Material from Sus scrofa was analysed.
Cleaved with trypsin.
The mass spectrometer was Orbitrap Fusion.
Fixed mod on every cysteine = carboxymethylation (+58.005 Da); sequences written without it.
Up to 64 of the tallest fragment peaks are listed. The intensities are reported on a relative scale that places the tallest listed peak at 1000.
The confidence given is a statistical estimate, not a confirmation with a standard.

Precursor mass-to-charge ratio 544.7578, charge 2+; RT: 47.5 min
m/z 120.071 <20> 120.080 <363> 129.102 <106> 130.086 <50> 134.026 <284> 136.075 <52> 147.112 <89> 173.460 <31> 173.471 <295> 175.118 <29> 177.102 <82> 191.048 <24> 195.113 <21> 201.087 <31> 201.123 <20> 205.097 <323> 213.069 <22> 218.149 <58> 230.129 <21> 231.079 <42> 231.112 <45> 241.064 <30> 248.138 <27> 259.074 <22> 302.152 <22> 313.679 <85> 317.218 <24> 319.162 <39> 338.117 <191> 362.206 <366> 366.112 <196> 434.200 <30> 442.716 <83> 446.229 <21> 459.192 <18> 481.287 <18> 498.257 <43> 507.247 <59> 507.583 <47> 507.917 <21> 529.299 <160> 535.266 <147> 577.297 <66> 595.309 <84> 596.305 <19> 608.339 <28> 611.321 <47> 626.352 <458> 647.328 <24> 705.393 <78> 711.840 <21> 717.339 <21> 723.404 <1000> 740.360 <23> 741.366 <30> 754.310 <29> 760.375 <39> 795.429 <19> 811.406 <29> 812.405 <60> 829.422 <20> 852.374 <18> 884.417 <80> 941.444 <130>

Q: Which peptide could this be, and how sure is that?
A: FGCPPPLGDK [almost certain, 99%]

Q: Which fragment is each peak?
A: imm. F 120.08 | y1-H2O 129.10 | y1-NH3 130.09 | y1 147.11 | a2 177.10 | internal-PP 195.11 | b2 205.10 | internal-CP-CO 231.08 | internal-CP 259.07 | y6 2+ 313.68 | y3 319.16 | a3 338.12 | y7 2+ 362.21 | b3 366.11 | y8-NH3 2+ 434.20 | y8 2+ 442.72 | y5 529.30 | internal-PPPLGD 577.30 | y6-H2O 608.34 | y6 626.35 | y7-H2O 705.39 | y7 723.40 | y8 884.42 | y9 941.44